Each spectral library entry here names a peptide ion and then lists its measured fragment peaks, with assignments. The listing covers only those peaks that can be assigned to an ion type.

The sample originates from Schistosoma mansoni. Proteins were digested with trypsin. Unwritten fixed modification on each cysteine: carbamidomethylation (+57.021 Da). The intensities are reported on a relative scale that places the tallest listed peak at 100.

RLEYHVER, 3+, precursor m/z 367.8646
84.044, 9 [immonium E-18]
86.097, 40 [immonium L/I]
102.055, 8 [immonium E]
110.071, 100 [immonium H]
112.087, 18 [immonium R-17]
136.076, 47 [immonium Y]
158.092, 15 [y1-17]
175.118, 57 [y1]
201.124, 7 [int VE-28]
209.139, 5 [int HV-28]
229.117, 4 [int VE]
237.134, 3 [int HV]
242.198, 3 [a2]
243.134, 5 [int LE]
253.166, 3 [b2-17]
270.192, 7 [b2]
286.149, 3 [y2-18]
287.131, 4 [y2-17]
301.130, 3 [int YH]
304.160, 15 [y2]
371.239, 13 [a3]
382.206, 4 [b3-17]
399.235, 33 [b3]
403.229, 33 [y3]
534.303, 19 [a4]
540.289, 26 [y4]
544.290, 2 [b4-18]
545.271, 2 [b4-17]
562.298, 19 [b4]
671.362, 9 [a5]
699.361, 2 [b5]
703.347, 2 [y5]
Match confidence: 0.99

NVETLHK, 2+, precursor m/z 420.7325
74.061, 3 [immonium T]
84.045, 5 [immonium E-18]
84.081, 22 [immonium K-17]
87.056, 14 [a1]
102.055, 10 [immonium E]
110.072, 36 [immonium H]
129.102, 12 [y1-18]
130.086, 8 [y1-17]
147.113, 10 [y1]
186.124, 100 [a2]
214.119, 9 [b2]
266.161, 10 [y2-18]
284.171, 18 [y2]
352.197, 2 [int TLH]
481.240, 18 [int ETLH]
498.303, 23 [y4]
609.335, 14 [y5-18]
627.345, 41 [y5]
726.413, 3 [y6]
Match confidence: 0.98

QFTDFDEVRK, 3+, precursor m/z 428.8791
101.072, 5 [a1]
102.055, 14 [immonium E]
112.087, 2 [immonium R-17]
120.081, 100 [immonium F]
129.102, 9 [y1-18]
130.086, 5 [y1-17]
147.113, 6 [y1]
189.087, 4 [int TD-28]
199.072, 1 [int TD-18]
217.082, 8 [int TD]
235.108, 16 [int DF-28]
245.078, 2 [int DE]
256.178, 4 [int VR]
257.162, 5 [y4-18(2+)]
258.124, 6 [b2-18]
259.108, 3 [b2-17]
263.103, 6 [int DF]
286.189, 2 [y2-17]
303.214, 6 [y2]
359.171, 5 [b3-18]
385.220, 7 [int EVR]
385.256, 1 [y3-17]
402.283, 22 [y3]
474.199, 30 [b4-18]
496.243, 2 [y8-18(2+)]
500.245, 1 [int DEVR]
513.315, 5 [y4-18]
514.301, 6 [y4-17]
531.325, 30 [y4]
621.268, 5 [b5-18]
629.327, 1 [y5-17]
646.352, 40 [y5]
736.296, 6 [b6-18]
775.412, 1 [y6-18]
793.421, 29 [y6]
908.452, 11 [y7]
Match confidence: 0.99

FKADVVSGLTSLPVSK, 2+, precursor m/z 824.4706
120.081, 10 [immonium F]
129.102, 100 [y1-18]
130.087, 3 [y1-17]
147.113, 7 [y1]
169.133, 11 [int PV-28]
187.108, 2 [int VS]
197.129, 8 [int PV]
215.103, 2 [int DV]
234.145, 31 [y2]
258.145, 2 [int SGL]
276.171, 19 [b2]
284.161, 9 [int PVS]
286.140, 9 [int ADV]
329.198, 3 [b3-18]
333.213, 3 [y3]
347.209, 8 [b3]
359.194, 2 [int SGLT]
385.209, 3 [int ADVV]
412.256, 3 [y4-18]
414.235, 5 [int KADV]
430.266, 95 [y4]
462.234, 13 [b4]
533.310, 8 [a5]
543.350, 7 [y5]
561.303, 10 [b5]
630.384, 9 [y6]
632.380, 2 [a6]
660.374, 9 [b6]
731.430, 11 [y7]
844.514, 3 [y8]
901.535, 19 [y9]
988.568, 45 [y10]
1087.641, 34 [y11]
1186.701, 11 [y12]
1218.677, 5 [b12]
1301.729, 14 [y13]
1372.764, 32 [y14]
Match confidence: 0.99